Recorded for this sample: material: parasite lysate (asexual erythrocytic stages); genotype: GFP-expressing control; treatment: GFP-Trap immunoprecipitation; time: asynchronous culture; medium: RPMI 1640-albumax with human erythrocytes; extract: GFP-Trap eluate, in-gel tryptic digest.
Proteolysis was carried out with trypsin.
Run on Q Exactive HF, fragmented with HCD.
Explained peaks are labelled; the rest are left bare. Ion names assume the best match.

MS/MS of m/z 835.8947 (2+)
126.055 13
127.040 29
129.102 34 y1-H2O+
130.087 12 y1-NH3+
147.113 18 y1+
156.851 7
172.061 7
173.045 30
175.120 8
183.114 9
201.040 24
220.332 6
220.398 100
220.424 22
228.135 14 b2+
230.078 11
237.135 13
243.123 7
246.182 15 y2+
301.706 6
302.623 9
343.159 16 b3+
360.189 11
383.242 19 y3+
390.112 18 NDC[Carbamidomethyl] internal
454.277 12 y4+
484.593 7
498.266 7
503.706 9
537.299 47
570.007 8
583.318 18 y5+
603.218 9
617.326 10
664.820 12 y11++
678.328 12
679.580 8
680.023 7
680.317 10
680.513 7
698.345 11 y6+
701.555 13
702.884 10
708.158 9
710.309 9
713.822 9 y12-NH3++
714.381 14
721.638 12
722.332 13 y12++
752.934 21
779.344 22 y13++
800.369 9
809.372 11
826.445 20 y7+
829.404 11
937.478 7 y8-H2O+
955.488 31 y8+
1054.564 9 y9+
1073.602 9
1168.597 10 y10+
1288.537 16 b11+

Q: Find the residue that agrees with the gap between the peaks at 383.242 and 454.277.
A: The interval measures 71.035 and matches alanine (A), residue mass 71.037.

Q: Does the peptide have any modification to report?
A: Yes. Modification(s): carbamidomethylation on C4.

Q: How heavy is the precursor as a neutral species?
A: 1669.775 Da; that is (m/z − 1.00728) times 2.

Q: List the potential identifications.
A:
#1 INDC[Carbamidomethyl]NVEKDEAHVK	secure